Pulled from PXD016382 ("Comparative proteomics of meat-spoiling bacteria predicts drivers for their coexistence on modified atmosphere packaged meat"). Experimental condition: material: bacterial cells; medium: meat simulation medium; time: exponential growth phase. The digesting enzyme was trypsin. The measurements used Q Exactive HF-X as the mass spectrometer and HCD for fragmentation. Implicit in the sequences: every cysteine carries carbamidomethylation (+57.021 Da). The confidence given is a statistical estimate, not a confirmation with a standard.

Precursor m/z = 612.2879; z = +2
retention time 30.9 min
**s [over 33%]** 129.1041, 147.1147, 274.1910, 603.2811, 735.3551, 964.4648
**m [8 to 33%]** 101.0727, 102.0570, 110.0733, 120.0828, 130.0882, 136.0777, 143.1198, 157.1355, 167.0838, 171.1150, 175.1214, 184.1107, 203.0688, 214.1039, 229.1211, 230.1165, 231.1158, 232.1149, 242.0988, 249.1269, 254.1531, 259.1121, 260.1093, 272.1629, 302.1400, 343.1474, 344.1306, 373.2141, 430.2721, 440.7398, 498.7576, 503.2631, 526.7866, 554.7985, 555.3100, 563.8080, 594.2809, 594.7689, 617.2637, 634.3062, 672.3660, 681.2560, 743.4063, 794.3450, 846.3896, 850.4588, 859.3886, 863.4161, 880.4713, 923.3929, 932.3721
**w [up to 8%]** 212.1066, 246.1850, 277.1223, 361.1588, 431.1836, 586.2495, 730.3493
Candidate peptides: {"QMTQTMNDVR": "secure, 99%"}
Modified residues: none | Monoisotopic mass: 1222.5434 Da | Error: +14.5 ppm | Bond coverage: 7 of 9 | Protein match: Signal transduction histidine-protein kinase ArlS (RAK27_06565, A0AAW9JXS8) | Location: 230-239 | Measured neutral mass: 1222.561 Da
Peak identities:
y1	175.1214
y2	274.1910
y4	503.2631
y5	634.3062
y6	735.3551
y7	863.4161
y8	964.4648
b2	260.1093
b3	361.1588
y7-NH3	846.3896
b2-H2O	242.0988
b3-H2O	343.1474
b3-NH3	344.1306
b8-H2O	932.3721
a1	101.0727
a2	232.1149
precursor-H2O 2+	603.2811
internal-TQ-H2O	212.1066
internal-TQ	230.1165